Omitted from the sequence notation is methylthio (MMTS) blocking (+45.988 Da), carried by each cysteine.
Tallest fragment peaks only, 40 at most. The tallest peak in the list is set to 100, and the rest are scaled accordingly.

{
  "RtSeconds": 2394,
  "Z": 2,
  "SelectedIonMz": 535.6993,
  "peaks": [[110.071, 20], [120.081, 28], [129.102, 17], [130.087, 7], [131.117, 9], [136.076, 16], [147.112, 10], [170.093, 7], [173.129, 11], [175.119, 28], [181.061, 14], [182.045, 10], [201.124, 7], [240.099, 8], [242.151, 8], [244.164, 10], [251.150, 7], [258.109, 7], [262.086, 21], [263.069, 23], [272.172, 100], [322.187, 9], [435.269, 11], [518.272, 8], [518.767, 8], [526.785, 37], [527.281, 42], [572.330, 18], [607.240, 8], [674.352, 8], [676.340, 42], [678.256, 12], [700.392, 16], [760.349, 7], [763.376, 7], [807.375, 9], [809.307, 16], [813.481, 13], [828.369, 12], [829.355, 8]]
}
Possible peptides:
- NM[Oxidation]MAACDPR	0.99
Monoisotopic mass: 1069.3813 Da
Backbone bonds with an ion: 3 of 8
Observed mass: 1069.384 Da
Order not fixed by the main ion series: N1-M2, M3-D7
Assignments:
ion	m/z
y2	272.172
y1	175.119
b2	262.086
y7	809.307

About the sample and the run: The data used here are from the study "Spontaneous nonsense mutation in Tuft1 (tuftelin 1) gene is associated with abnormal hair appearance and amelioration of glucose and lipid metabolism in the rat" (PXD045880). Sample source (organism): Rattus norvegicus. Sample details: strain: BXH6 recombinant inbred; material: liver; genotype: Tuft1 nonsense mutant. Protein cleavage by trypsin. Fragmentation: HCD; instrument: Orbitrap Exploris 480.